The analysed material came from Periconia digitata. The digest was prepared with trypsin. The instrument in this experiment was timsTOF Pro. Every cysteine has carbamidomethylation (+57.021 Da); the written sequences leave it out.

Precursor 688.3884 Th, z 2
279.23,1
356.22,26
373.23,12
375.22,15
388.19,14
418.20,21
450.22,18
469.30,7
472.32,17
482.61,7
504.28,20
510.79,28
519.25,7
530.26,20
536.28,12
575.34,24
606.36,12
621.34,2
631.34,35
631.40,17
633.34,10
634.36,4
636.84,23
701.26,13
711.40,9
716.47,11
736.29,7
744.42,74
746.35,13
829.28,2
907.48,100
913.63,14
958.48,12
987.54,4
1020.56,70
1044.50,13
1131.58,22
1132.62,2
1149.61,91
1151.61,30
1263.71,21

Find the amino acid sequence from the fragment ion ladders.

Precursor (2+) at m/z 688.3884: neutral mass 1374.762 Da.

Beginning at water plus a proton (19.018), read the y ions from the C-terminus:
y? 375.22: +356.20 = unidentified residues
y? 631.34: +256.12 = a gap consistent with Q + Q
y? 744.42: +113.08 = L/I
y? 907.48: +163.06 = Y
y? 1020.56: +113.08 = L/I
y? 1149.61: +129.05 = E
MH+ minus the last y ion: 226.16 = a gap consistent with L/I + L/I

We read the b series from the N-terminus, starting from a proton (1.007):
b? 356.22: +355.21 = unidentified residues
b? 469.30: +113.08 = L/I

Together the steps give [226.16 Da]ELYL[256.12 Da][356.20 Da], with each open stretch written as its mass. Read L as L or I.

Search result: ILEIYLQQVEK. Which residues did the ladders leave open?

IL accounts for the 226.16 gap (calc. 226.168).
QQ accounts for the 256.12 gap (calc. 256.117).
VEK accounts for the 356.20 gap (calc. 356.206).
Its calculated mass is 1374.776 Da, and the precursor gives 1374.762.

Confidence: firm, 99%
Labelled peaks: {"y3+": 375.22, "y5+": 631.34, "y6+": 744.42, "y7+": 907.48, "y8+": 1020.56, "y8++": 510.79, "y9+": 1149.61, "b3+": 356.22, "b4+": 469.30, "y9-H2O+": 1131.58}